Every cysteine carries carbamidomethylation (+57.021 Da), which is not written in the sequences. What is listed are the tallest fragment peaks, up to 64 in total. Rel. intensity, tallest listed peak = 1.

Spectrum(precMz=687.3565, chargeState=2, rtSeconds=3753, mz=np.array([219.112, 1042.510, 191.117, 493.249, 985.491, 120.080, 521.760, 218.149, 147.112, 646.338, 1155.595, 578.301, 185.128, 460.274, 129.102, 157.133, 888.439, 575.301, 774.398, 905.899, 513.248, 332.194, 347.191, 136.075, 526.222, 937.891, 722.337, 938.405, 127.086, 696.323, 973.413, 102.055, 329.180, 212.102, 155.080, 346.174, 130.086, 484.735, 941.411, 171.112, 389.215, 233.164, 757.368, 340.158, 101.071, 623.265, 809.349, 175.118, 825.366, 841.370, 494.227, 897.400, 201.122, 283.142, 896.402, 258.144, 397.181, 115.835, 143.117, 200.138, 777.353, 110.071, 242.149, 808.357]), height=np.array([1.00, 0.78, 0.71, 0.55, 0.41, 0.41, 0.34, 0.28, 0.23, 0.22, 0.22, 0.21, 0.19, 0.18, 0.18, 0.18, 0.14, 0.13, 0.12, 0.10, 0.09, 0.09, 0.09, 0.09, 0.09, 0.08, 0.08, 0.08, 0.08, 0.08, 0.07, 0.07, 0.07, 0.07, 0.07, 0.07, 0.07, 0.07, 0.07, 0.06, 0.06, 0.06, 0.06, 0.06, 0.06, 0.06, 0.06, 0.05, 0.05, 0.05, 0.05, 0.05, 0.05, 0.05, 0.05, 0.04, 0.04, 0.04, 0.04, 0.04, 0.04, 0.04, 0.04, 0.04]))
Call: AFLGPNQADIEAK
Confidence in the match: 99%
Formula: C61H96N16O20
Calculated monoisotopic mass: 1372.6987 Da
Backbone bonds with an ion: 11 of 12
Neutral mass: 1372.698 Da
Peptide ends: one end was not made by the enzyme
Residues whose order the peaks leave open: A1-F2
Peak identities: 101.07 = Q immonium, 102.06 = E immonium, 120.08 = F immonium, 127.09 = internal GP-CO, 129.10 = y1-H2O, 130.09 = y1-NH3, 143.12 = internal LG-CO, 147.11 = y1, 155.08 = internal GP, 171.11 = internal LG, 191.12 = a2, 200.14 = y2-H2O, 201.12 = y2-NH3, 212.10 = internal PN, 218.15 = y2, 219.11 = b2, 329.18 = y3-H2O, 332.19 = b3, 340.16 = internal PNQ, 347.19 = y3, 389.22 = b4, 397.18 = internal GPNQ, 460.27 = y4, 484.74 = y9-NH3++, 493.25 = y9++, 513.25 = y10-NH3++, 521.76 = y10++, 526.22 = internal PNQAD, 575.30 = y5, 578.30 = y11++, 646.34 = y6, 757.37 = y7-NH3, 774.40 = y7, 888.44 = y8, 897.40 = b9-NH3, 985.49 = y9, 1042.51 = y10, 1155.60 = y11

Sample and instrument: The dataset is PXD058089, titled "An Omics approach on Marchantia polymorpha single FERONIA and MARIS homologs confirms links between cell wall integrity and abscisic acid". The sample comes from Marchantia polymorpha. Conditions of this sample: run type: fraction series; material: thallus with rhizoids; pooled conditions: Tak-1, Tak-2, Mpfer-1, Mpmri-1; extract: strong cation exchange fractionation; fraction: SCX fraction 6. Proteins were cut into peptides with trypsin. Instrument used: Q Exactive Plus. Fragmentation used: HCD.